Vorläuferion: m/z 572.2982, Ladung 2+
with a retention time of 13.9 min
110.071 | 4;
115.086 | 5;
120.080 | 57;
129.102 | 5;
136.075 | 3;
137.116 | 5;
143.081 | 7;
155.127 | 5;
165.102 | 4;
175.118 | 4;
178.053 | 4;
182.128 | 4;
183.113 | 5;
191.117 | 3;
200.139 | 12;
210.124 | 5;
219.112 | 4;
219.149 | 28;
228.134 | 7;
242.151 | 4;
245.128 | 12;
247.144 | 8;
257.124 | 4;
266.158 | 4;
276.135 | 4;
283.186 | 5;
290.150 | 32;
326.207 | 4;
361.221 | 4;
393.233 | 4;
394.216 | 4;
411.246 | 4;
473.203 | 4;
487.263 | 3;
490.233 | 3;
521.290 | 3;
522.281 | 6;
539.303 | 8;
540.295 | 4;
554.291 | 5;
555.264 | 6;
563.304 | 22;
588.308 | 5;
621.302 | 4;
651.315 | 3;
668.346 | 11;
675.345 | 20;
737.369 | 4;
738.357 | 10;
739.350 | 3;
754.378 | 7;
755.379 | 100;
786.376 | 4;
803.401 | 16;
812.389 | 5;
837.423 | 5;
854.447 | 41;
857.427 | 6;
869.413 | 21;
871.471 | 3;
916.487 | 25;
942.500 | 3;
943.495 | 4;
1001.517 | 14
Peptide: AAFVSEQQQK[Label:13C(6)15N(2)]
Match confidence: 0.99
Formula: C43[13C]6H78N12[15N]2O17; Error: +0.6 ppm; Explained intensity: 60%; Bonds covered: 8 of 9; Taxon: Homo sapiens; Order not fixed by the main ion series: none
Peak identities:
155.127,y1 +K[Label:13C(6)15N(2)]
283.186,y2 +Q
411.246,y3 +Q
539.303,y4 +Q
668.346,y5 +E
755.379,y6 +S
854.447,y7 +V
1001.517,y8 +F
143.081,b2 +AA
290.150,b3 +F
137.116,y1-H2O
266.158,y2-NH3
393.233,y3-H2O
394.216,y3-NH3
521.290,y4-H2O
522.281,y4-NH3
651.315,y5-NH3
737.369,y6-H2O
738.357,y6-NH3
837.423,y7-NH3
115.086,a2
191.117,AF-CO internal
219.112,AF internal
219.149,FV-CO internal
247.144,FV internal
257.124,QQ internal
473.203,SEQQ internal
120.080,imm. F

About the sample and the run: Sample from Homo sapiens. Recorded for this sample: strain: PC-3; material: cells; extract: streptavidin pull-down of APEX-biotinylated proteins; silac mix: light empty-vector APEX control and heavy APEX-G3BP1. Digestion enzyme: trypsin. Fragment spectra were generated by HCD and measured on Orbitrap Fusion Lumos.